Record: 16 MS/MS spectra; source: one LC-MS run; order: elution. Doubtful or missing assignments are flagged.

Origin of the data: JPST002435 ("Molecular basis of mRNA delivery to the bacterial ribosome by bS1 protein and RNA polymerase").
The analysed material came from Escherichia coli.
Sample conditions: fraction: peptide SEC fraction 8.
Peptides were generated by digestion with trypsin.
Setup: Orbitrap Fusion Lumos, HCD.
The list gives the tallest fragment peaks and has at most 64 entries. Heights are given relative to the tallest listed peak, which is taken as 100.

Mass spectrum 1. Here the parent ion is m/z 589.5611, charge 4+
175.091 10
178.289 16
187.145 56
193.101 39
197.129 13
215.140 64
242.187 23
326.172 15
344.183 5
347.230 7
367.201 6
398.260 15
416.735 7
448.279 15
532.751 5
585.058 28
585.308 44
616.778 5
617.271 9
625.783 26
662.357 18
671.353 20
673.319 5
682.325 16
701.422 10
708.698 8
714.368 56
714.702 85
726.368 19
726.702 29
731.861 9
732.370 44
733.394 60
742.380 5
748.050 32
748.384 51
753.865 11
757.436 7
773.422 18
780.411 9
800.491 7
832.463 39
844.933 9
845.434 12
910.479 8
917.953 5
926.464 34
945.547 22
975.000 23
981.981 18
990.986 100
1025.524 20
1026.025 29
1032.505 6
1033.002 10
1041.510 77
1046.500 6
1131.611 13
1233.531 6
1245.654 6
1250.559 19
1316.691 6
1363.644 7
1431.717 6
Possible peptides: no reliable match

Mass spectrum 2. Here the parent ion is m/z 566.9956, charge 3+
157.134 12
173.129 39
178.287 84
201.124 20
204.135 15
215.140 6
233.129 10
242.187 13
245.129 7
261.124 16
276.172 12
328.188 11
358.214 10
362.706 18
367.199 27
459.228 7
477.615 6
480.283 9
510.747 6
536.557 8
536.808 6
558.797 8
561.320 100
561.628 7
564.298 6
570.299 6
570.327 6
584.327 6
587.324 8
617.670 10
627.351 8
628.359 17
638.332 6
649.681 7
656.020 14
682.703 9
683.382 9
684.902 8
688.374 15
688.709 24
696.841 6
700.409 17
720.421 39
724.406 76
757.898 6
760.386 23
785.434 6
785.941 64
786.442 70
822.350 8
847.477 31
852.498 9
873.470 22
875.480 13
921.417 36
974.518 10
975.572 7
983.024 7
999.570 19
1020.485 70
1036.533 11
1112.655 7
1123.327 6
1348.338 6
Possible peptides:
  KMALE[Methyl]LFKPFIYGK, 90%
Elemental formula: C84H131N17O18S | Precursor error: +4.2 ppm | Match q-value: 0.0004 | Source protein: DNA-directed RNA polymerase subunit beta' (rpoC, P0A8T8) | Protein positions: 371-384
Assigned peaks: 204.135 (y(2)) | 367.199 (y(3)) | 480.283 (y(4)) | 627.351 (y(5)) | 724.406 (y(6)) | 362.706 (y(6) 2+) | 852.498 (y(7)) | 999.570 (y(8)) | 1112.655 (y(9)) | 628.359 (y(10) 2+) | 684.902 (y(11) 2+) | 720.421 (y(12) 2+) | 785.941 (y(13) 2+) | 587.324 (b(5)) | 700.409 (b(6)) | 847.477 (b(7)) | 975.572 (b(8)) | 570.299 (b(5)-NH3) | 683.382 (b(6)-NH3) | 561.320 (p-NH3 3+) | 245.129 (internal PF) | 276.172 (internal FK) | 328.188 (internal ALE[Methyl]) | 358.214 (internal PFI) | 459.228 (internal MALE[Methyl]) | 786.442 (y(13) 2+ 13C)

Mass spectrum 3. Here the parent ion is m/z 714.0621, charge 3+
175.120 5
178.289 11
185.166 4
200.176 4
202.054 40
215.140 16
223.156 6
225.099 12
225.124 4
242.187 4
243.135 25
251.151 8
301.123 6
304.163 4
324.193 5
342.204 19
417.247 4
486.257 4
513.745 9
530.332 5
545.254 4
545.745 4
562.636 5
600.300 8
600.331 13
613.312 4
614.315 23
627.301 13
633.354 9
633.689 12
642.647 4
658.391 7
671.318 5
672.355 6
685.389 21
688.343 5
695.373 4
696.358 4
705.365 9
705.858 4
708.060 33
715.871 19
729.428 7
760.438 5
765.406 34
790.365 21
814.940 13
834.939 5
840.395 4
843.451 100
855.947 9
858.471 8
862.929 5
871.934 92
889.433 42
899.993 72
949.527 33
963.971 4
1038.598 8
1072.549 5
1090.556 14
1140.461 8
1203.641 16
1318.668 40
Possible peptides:
  ELVLGVVSHNFRPE[Methyl]FINR, 25%
  ELVLGVVSHNFR[Methyl]PEFINR, 10%
  other, 65%
Assigned peaks (top candidate): 175.120 (y(1)) | 672.355 (y(10) 2+) | 715.871 (y(11) 2+) | 765.406 (y(12) 2+) | 814.940 (y(13) 2+) | 843.451 (y(14) 2+) | 899.993 (y(15) 2+) | 600.331 (y(15) 3+) | 949.527 (y(16) 2+) | 633.354 (y(16) 3+) | 243.135 (b(2)) | 342.204 (b(3)) | 834.939 (y(14)-NH3 2+) | 225.124 (b(2)-H2O) | 324.193 (b(3)-H2O) | 215.140 (a(2)) | 708.060 (p-H2O 3+) | 225.099 (internal SH) | 633.689 (y(16) 3+ 13C)

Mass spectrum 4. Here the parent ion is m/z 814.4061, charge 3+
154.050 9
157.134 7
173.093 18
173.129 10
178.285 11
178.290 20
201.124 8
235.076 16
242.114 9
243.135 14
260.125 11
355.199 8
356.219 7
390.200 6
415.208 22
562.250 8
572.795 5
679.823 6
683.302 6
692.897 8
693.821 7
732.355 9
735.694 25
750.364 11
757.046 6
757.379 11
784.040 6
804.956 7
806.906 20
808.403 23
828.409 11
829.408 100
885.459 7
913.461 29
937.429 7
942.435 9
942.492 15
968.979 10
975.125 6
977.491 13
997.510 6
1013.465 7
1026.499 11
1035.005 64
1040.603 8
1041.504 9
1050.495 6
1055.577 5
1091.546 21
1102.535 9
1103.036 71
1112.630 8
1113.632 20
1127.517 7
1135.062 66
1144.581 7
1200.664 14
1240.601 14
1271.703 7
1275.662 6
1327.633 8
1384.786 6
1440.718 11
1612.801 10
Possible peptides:
  TASIDQGLNEHGYIIPGLGDAGDK, 99%
Elemental formula: C105H165N29O38 | Precursor error: +3.9 ppm | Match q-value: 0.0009 | Source protein: Uracil phosphoribosyltransferase (upp, P0A8F2) | Protein positions: 180-203 | Cleavage: one end was not made by the enzyme
Assigned peaks: 390.200 (y(4)) | 562.250 (y(6)) | 732.355 (y(8)) | 829.408 (y(9)) | 415.208 (y(9) 2+) | 942.492 (y(10)) | 1055.577 (y(11)) | 1275.662 (y(13)) | 828.409 (y(16) 2+) | 913.461 (y(18) 2+) | 977.491 (y(19) 2+) | 1035.005 (y(20) 2+) | 1091.546 (y(21) 2+) | 1135.062 (y(22) 2+) | 757.046 (y(22) 3+) | 173.093 (b(2)) | 260.125 (b(3)) | 693.821 (b(13) 2+) | 750.364 (b(14) 2+) | 1612.801 (b(15)) | 806.906 (b(15) 2+) | 242.114 (b(3)-H2O) | 355.199 (b(4)-H2O) | 808.403 (p-H2O 3+) | 173.129 (internal SI-CO) | 201.124 (internal SI) | 757.379 (y(22) 3+ 13C)

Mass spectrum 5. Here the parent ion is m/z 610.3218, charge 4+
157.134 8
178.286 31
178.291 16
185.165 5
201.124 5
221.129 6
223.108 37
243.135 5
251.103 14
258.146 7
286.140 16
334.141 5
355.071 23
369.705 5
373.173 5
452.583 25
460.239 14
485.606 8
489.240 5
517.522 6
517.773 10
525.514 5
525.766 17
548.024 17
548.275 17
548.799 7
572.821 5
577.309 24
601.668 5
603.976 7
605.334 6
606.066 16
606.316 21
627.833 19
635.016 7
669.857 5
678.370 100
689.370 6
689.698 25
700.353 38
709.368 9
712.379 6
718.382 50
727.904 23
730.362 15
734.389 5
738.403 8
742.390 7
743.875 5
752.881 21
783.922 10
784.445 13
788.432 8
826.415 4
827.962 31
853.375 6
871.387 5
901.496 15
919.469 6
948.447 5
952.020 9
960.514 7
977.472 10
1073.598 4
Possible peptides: no reliable match

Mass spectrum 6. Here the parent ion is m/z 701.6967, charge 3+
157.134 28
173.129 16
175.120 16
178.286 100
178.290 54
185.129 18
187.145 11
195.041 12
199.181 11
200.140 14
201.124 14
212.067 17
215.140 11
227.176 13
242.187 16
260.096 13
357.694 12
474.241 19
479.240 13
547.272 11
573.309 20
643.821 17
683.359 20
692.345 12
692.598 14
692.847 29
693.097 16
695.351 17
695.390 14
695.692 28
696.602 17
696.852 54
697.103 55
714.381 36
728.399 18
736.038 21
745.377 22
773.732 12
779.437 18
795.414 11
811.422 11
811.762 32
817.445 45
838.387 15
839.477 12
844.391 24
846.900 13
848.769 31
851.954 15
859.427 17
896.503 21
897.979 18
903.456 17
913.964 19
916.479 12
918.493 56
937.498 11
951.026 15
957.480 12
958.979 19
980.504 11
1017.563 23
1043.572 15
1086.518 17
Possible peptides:
  MQE[Methyl]EIAQLEVTGESGAGLVK, 20%
  MQEE[Methyl]IAQLEVTGESGAGLVK, 20%
  other, 60%
Assigned peaks (top candidate): 817.445 (y(9)) | 918.493 (y(10)) | 1017.563 (y(11)) | 844.391 (b(7)) | 957.480 (b(8)) | 1086.518 (b(9)) | 695.692 (p-H2O 3+)

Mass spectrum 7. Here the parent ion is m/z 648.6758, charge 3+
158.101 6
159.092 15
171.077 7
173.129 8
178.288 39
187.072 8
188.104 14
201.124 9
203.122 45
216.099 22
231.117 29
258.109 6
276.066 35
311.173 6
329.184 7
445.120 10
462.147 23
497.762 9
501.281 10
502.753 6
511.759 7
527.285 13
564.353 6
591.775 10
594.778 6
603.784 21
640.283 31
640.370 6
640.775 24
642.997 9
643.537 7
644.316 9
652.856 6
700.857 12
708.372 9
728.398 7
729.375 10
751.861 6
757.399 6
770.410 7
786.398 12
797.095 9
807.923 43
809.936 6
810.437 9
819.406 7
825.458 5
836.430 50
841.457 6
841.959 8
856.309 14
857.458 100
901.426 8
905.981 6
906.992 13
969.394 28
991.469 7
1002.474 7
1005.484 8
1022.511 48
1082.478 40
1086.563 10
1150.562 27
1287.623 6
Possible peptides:
  MVVTLIHPIAM[Oxidation]DDGLRF, 90%
Elemental formula: C87H142N22O24S2 | Precursor error: +2.4 ppm | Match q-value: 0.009 | Source protein: Elongation factor Tu (tufA, P0A6N3) | Protein positions: 359-375 | Cleavage: one end was not made by the enzyme
Assigned peaks: 1150.562 (y(10)) | 1287.623 (y(11)) | 644.316 (y(11) 2+) | 700.857 (y(12) 2+) | 757.399 (y(13) 2+) | 807.923 (y(14) 2+) | 857.458 (y(15) 2+) | 906.992 (y(16) 2+) | 231.117 (b(2)) | 1086.563 (y(10)-CH4SO) | 825.458 (y(15)-CH4SO 2+) | 203.122 (a(2)) | 642.997 (p-NH3 3+)

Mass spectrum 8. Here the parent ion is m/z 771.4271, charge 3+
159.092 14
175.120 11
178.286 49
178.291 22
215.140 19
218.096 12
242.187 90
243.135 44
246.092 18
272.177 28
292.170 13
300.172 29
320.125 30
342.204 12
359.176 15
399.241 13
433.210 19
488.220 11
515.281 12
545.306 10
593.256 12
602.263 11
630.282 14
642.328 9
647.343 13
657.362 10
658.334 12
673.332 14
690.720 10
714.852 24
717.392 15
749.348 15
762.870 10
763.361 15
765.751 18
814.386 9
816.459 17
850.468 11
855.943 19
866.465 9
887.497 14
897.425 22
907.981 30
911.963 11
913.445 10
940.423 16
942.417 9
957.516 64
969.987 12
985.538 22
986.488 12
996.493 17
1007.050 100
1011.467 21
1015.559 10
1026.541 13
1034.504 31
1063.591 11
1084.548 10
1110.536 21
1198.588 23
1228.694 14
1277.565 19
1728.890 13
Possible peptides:
  WLVVDE[Methyl]VTQPTKEITLEAAR, 35%
  other, 65%
Assigned peaks: 175.120 (y(1)) | 1228.694 (y(11)) | 850.468 (y(15) 2+) | 907.981 (y(16) 2+) | 957.516 (y(17) 2+) | 1007.050 (y(18) 2+) | 1063.591 (y(19) 2+) | 300.172 (b(2)) | 399.241 (b(3)) | 272.177 (a(2)) | 765.751 (p-NH3 3+) | 159.092 (W immonium)

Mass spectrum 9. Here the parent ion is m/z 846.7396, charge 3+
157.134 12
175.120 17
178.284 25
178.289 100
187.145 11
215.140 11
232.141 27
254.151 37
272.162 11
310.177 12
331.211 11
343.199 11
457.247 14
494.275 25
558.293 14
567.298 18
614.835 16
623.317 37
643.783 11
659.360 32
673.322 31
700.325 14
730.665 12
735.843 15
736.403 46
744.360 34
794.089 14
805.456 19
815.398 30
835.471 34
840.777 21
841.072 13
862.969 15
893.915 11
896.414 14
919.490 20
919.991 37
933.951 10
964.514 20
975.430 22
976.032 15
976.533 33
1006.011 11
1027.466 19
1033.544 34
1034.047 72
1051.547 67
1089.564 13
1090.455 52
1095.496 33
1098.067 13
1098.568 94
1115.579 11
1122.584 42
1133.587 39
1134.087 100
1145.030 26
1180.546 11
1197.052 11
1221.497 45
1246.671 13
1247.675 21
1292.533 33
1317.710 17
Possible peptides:
  AAGYE[Methyl]LGKDITLAMDC[Carbamidomethyl]AASEFYK, 25%
  AAGYELGKD[Methyl]ITLAMDC[Carbamidomethyl]AASEFYK, 10%
  other, 65%
Assigned peaks (top candidate): 310.177 (y(2)) | 457.247 (y(3)) | 673.322 (y(5)) | 744.360 (y(6)) | 815.398 (y(7)) | 975.430 (y(8)) | 1090.455 (y(9)) | 1221.497 (y(10)) | 1292.533 (y(11)) | 1133.587 (b(11)) | 567.298 (b(11) 2+) | 1246.671 (b(12)) | 1317.710 (b(13)) | 659.360 (b(13) 2+) | 1115.579 (b(11)-H2O) | 558.293 (b(11)-H2O 2+) | 614.835 (b(12)-H2O 2+)

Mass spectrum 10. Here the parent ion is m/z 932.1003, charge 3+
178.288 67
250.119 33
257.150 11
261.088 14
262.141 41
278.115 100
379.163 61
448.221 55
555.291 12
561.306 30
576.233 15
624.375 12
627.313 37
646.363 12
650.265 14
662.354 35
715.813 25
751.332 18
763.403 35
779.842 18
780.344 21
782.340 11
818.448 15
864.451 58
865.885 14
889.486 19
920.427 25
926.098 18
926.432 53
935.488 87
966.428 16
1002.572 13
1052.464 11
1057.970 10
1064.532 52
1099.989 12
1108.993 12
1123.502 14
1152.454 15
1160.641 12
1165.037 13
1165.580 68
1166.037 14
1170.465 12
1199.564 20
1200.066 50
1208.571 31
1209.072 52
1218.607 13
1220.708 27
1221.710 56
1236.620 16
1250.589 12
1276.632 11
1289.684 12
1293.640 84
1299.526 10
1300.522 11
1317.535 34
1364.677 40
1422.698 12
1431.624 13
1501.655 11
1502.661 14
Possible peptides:
  NYTPYE[Methyl]GDESFLAGATEATTTLWDK, 70%
  NYTPYEGDE[Methyl]SFLAGATEATTTLWDK, 10%
  other, 20%
Assigned peaks (top candidate): 262.141 (y(2)) | 448.221 (y(3)) | 561.306 (y(4)) | 662.354 (y(5)) | 763.403 (y(6)) | 864.451 (y(7)) | 935.488 (y(8)) | 1064.532 (y(9)) | 1165.580 (y(10)) | 1236.620 (y(11)) | 1293.640 (y(12)) | 1364.677 (y(13)) | 1208.571 (y(22) 2+) | 278.115 (b(2)) | 379.163 (b(3)) | 782.340 (b(6)) | 1170.465 (b(10)) | 1317.535 (b(11)) | 1501.655 (b(13)) | 1218.607 (y(11)-H2O) | 1199.564 (y(22)-H2O 2+) | 1200.066 (y(22)-NH3 2+) | 1250.589 (y(23)-NH3 2+) | 261.088 (b(2)-NH3) | 1152.454 (b(10)-H2O) | 1299.526 (b(11)-H2O) | 250.119 (a(2)) | 926.098 (p-H2O 3+) | 926.432 (p-NH3 3+) | 576.233 (internal PYE[Methyl]GD) | 1209.072 (y(22) 2+ 13C) | 1300.522 (b(11)-H2O 13C) | 1502.661 (b(13) 13C)

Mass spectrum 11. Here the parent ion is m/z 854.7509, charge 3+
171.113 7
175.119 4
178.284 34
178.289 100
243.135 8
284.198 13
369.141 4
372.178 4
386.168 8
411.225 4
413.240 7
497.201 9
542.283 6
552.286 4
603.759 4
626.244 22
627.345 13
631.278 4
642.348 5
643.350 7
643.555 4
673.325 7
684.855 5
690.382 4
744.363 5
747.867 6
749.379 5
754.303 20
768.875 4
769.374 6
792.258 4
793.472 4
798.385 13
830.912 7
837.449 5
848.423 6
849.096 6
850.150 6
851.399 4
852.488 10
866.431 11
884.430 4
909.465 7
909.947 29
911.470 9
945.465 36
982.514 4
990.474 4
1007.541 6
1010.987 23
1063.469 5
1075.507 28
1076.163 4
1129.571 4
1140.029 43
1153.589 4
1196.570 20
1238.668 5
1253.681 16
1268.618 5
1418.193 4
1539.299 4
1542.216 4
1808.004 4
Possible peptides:
  GLIEEMASAYEDPKE[Methyl]VIEFYSK, 60%
  GLIEEMASAYEDPKEVIE[Methyl]FYSK, 15%
  GLIEEMASAYEDPK[Methyl]EVIEFYSK, 10%
  other, 15%
Source protein: Trigger factor (tig, P0A851) | Protein positions: 369-390
Assigned peaks (top candidate): 1253.681 (y(10)) | 627.345 (y(10) 2+) | 684.855 (y(11) 2+) | 749.379 (y(12) 2+) | 830.912 (y(13) 2+) | 866.431 (y(14) 2+) | 909.947 (y(15) 2+) | 1010.987 (y(17) 2+) | 1075.507 (y(18) 2+) | 1140.029 (y(19) 2+) | 1196.570 (y(20) 2+) | 171.113 (b(2)) | 284.198 (b(3)) | 413.240 (b(4)) | 542.283 (b(5)) | 673.325 (b(6)) | 744.363 (b(7)) | 945.465 (b(17) 2+) | 769.374 (y(6)-NH3) | 243.135 (internal IE) | 372.178 (internal IEE)

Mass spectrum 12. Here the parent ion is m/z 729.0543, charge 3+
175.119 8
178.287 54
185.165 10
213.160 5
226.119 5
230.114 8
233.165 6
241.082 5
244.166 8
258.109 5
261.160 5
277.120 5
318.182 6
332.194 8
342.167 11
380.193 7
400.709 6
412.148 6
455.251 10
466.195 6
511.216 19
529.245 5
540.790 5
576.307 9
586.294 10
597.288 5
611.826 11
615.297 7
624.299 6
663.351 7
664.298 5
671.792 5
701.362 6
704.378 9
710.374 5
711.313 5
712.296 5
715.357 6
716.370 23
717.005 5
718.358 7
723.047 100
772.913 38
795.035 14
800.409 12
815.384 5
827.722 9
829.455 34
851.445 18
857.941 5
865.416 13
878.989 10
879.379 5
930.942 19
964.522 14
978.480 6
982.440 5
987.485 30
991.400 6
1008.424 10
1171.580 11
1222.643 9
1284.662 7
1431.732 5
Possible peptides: unassigned

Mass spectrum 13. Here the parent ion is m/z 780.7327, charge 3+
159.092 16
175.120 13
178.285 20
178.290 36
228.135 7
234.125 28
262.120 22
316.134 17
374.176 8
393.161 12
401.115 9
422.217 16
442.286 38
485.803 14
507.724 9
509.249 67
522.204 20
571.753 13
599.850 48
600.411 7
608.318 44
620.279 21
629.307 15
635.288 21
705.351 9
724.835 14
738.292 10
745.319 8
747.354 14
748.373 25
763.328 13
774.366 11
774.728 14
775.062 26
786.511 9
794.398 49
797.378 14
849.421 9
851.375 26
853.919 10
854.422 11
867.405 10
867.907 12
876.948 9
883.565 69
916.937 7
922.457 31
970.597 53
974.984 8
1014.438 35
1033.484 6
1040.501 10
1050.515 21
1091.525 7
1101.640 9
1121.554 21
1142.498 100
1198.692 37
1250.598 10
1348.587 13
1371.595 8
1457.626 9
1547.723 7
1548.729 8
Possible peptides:
  GN[Ammonia-loss]DMISHLYQPMSPSVLNLIK, 70%
  other, 30%
Assigned peaks: 600.411 (y(5)) | 786.511 (y(7)) | 883.565 (y(8)) | 442.286 (y(8) 2+) | 970.597 (y(9)) | 485.803 (y(9) 2+) | 1101.640 (y(10)) | 1198.692 (y(11)) | 599.850 (y(11) 2+) | 401.115 (b(4)) | 738.292 (b(7)) | 851.375 (b(8)) | 1014.438 (b(9)) | 507.724 (b(9) 2+) | 1142.498 (b(10)) | 571.753 (b(10) 2+) | 620.279 (b(11) 2+) | 1457.626 (b(13)) | 774.728 (p-H2O 3+) | 775.062 (p-NH3 3+) | 228.135 (internal LN) | 316.134 (internal PMS)

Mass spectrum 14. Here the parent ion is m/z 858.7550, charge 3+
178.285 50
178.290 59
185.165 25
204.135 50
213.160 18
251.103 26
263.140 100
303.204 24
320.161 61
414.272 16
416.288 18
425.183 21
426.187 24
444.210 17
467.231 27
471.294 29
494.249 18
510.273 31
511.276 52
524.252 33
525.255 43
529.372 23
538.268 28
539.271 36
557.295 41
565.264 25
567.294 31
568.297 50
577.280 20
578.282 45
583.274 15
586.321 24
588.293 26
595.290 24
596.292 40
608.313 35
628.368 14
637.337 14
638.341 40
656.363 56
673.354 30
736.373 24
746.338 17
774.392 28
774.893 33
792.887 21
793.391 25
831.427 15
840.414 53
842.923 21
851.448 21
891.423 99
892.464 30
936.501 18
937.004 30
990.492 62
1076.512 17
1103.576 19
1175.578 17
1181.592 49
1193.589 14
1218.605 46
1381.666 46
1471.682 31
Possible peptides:
  LAM[Oxidation]YIQGVDSVYDLVW[Dioxidation]SDGPLGK, 90%
Elemental formula: C116H176N26O38S | Precursor error: +2.8 ppm | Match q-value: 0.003 | Source protein: Glycine--tRNA ligase alpha subunit (glyQ, P67026) | Protein positions: 170-192
Assigned peaks: 204.135 (y(2)) | 414.272 (y(4)) | 471.294 (y(5)) | 586.321 (y(6)) | 673.354 (y(7)) | 891.423 (y(8)) | 990.492 (y(9)) | 1103.576 (y(10)) | 1218.605 (y(11)) | 1381.666 (y(12)) | 608.313 (b(5)) | 736.373 (b(6)) | 793.391 (b(7)) | 892.464 (b(8)) | 1193.589 (b(11)) | 1471.682 (b(13)) | 1076.512 (b(10)-H2O) | 1175.578 (b(11)-H2O)

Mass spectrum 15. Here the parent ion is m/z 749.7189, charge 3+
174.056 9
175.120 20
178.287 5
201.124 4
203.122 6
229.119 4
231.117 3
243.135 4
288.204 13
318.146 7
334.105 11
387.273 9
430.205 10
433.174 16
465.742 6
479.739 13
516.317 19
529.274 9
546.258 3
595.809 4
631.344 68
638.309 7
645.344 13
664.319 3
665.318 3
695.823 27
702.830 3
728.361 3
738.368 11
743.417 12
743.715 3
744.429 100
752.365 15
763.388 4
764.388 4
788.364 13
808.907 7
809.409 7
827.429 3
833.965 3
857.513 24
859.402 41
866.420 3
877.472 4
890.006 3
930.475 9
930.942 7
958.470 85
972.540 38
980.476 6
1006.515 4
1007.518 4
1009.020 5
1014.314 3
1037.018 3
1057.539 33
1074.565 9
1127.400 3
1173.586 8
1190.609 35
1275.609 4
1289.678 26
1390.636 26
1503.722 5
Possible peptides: no peptide assigned

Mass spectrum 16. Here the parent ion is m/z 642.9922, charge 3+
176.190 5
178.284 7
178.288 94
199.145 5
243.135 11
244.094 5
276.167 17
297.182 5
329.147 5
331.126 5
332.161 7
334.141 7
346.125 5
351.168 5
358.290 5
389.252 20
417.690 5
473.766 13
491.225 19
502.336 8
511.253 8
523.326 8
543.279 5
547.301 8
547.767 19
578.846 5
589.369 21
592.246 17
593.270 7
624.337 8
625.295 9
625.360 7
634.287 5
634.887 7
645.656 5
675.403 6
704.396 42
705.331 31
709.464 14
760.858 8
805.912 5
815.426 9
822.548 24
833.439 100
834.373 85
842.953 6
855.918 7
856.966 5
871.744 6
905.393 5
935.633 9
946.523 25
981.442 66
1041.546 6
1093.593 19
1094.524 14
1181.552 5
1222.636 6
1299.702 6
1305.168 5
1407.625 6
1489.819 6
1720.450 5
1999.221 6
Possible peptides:
  M[Oxidation]FD[Dehydrated]SLIEFIEDSLITR, 45%
  M[Oxidation]FDS[Dehydrated]LIEFIEDSLITR, 40%
  other, 15%
Source protein: Nucleoid occlusion factor SlmA (slmA, Q8X580) | Protein positions: 58-73
Assigned peaks (top candidate): 276.167 (y(2)) | 389.252 (y(3)) | 502.336 (y(4)) | 589.369 (y(5)) | 704.396 (y(6)) | 833.439 (y(7)) | 946.523 (y(8)) | 473.766 (y(8) 2+) | 1093.593 (y(9)) | 547.301 (y(9) 2+) | 1222.636 (y(10)) | 592.246 (b(5)) | 705.331 (b(6)) | 834.373 (b(7)) | 981.442 (b(8)) | 1094.524 (b(9)) | 815.426 (y(7)-H2O) | 1407.625 (b(12)-H2O) | 243.135 (internal IE)